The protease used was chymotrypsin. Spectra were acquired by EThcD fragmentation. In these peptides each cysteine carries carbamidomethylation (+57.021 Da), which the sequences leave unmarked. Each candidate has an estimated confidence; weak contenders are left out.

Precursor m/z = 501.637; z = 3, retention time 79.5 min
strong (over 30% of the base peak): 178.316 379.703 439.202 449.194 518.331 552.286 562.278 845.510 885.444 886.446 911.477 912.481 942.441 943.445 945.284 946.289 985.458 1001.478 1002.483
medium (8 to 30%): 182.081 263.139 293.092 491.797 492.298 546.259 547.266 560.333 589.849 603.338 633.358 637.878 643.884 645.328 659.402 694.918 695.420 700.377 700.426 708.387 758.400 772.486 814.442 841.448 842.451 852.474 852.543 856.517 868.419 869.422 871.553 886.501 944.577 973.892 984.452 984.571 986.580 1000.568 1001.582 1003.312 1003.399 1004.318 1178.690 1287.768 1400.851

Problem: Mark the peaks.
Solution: 560.33 z5+, 659.40 z6+, 772.49 z7+, 871.55 z8+, 986.58 z9+, 643.88 z12++, 700.43 z13++, 637.88 b12++, 518.33 c5+, 633.36 c6+, 845.51 c8+, 944.58 c9+, 1178.69 c11+, 589.85 c11++, 694.92 c13++, 1287.77 z12+H+, 1400.85 z13+H+, 695.42 c13++ isotope

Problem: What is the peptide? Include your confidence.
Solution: SIATKDVIVHPLPL - 99%

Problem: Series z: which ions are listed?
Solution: z5, z6, z7, z8, z9, z12 and z13.

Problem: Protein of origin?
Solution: Adhesion G protein-coupled receptor F5 (ADGRF5, Q8IZF2), residues 554 to 567.

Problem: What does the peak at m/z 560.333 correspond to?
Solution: m/z 560.333 represents z5+, namely the last 5 residues (HPLPL), charge 1+.

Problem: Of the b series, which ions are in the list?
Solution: b12.